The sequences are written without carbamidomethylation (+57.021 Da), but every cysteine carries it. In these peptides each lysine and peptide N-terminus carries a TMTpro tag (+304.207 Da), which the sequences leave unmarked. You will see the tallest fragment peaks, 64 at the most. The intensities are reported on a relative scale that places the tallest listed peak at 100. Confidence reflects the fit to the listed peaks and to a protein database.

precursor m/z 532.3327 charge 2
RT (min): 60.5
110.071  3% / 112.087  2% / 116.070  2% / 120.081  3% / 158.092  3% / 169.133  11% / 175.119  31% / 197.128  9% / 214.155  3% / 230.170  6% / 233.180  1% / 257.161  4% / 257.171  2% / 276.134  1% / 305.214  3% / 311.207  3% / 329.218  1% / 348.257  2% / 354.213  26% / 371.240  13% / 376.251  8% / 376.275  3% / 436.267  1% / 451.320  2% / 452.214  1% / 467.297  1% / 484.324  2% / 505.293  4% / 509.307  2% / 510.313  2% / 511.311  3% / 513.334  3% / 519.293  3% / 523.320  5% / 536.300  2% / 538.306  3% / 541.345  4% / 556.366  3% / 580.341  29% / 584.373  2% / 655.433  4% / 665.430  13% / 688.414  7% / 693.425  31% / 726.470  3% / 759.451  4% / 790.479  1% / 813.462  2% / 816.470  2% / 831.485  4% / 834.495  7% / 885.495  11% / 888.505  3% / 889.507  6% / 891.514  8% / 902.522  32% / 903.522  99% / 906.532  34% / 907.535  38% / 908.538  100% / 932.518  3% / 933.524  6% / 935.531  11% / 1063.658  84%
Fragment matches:
* 112.087 = imm R-17
* 120.081 = imm F
* 158.092 = y1-17
* 175.119 = y1
* 257.161 = y2-17
* 305.214 = intact tag
* 348.257 = a1
* 354.213 = y3-17
* 371.240 = y3
* 376.251 = b1
* 467.297 = y4-17
* 484.324 = y4
* 523.320 = b2
* 541.345 = y5
* 580.341 = b3
* 665.430 = a4
* 688.414 = y6
* 693.425 = b4
* 790.479 = b5
* 1063.658 = p
Interpretation: AFGIPVR (firm)
Modifications: only the fixed ones
Formula: C44[13C]7H83N11[15N]2O11
Calculated monoisotopic mass: 1062.6511 Da
Share of listed intensity explained: 38%
Bond coverage: 6 of 6
Protein: Cyclin-dependent kinase 5 (Cdk5, Q03114)
Residues: 150-156
Precursor neutral mass: 1062.651 Da

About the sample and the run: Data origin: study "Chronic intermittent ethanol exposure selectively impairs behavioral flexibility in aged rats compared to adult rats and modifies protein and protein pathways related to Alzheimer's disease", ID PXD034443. Sample organism: Rattus norvegicus. Experimental condition: material: hippocampus; time: young adult (8 weeks old at start); tmt mix: ethanol gavage and water gavage rats; fraction: 15. Enzyme: trypsin. Analysis was carried out on Q Exactive HF.